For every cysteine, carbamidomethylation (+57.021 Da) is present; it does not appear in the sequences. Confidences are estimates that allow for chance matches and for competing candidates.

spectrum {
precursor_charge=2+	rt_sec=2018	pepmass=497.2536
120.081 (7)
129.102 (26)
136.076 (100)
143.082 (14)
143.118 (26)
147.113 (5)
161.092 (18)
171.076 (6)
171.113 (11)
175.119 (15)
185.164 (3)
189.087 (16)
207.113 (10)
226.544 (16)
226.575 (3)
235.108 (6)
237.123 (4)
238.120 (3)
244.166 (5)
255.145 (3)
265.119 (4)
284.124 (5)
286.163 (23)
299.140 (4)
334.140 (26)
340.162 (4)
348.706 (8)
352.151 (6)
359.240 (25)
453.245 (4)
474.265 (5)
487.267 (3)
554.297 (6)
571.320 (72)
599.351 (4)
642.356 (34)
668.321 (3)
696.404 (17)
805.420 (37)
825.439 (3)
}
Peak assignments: 175.12 = y1+ +R | 359.24 = y3+ +AL | 474.27 = y4+ +D | 571.32 = y5+ +P | 286.16 = y5++ | 642.36 = y6+ +A | 805.42 = y7+ +Y | 189.09 = b2+ +ST | 352.15 = b3+ +Y | 554.30 = y5-NH3+ | 171.08 = b2-H2O+ | 334.14 = b3-H2O+ | 161.09 = a2+ | 207.11 = YA-CO internal | 235.11 = YA internal | 237.12 = TY-CO internal | 265.12 = TY internal | 284.12 = APD internal | 136.08 = imm. Y
Candidate peptides:
  STYAPDALR - 99%
PTMs: none; Chemical formula: C43H68N12O15; Calculated mass: 992.4927 Da; Matched intensity: 71%; Cleavages seen: 6 of 8; Source protein: ABC-type dipeptide/oligopeptide/nickel transport system, permease component (Ferpe_1460, H9UDD6); Position in protein: 132-140; Taxon: Fervidobacterium pennivorans; Observed mass: 992.493 Da; Termini: one end was not made by the enzyme

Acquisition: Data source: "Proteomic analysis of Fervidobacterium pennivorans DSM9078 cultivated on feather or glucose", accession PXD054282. The sample originates from Fervidobacterium pennivorans DSM 9078. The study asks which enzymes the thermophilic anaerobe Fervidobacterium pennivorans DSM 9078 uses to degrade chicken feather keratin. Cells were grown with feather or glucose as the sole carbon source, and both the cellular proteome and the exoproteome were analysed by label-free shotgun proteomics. Sample details: strain: DSM 9078; genome: CP003260. Enzymatic digestion was performed using trypsin. The instrument was Orbitrap Exploris 480.